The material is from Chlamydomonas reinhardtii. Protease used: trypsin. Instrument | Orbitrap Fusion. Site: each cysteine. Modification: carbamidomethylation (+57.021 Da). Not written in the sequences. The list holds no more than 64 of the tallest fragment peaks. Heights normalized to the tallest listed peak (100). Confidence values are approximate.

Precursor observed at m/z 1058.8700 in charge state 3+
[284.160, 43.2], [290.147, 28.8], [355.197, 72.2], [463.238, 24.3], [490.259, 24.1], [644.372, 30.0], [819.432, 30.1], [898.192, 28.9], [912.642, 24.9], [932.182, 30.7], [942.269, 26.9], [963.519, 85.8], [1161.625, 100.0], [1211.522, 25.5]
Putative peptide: SPVAYWVPHDIVVGTYDNPTGYVQLIDR
ID confidence: 0.60
Assigned peaks: b3+ at 284.160, y2+ at 290.147, b4+ at 355.197, y5+ at 644.372, y8+ at 963.519, y10+ at 1161.625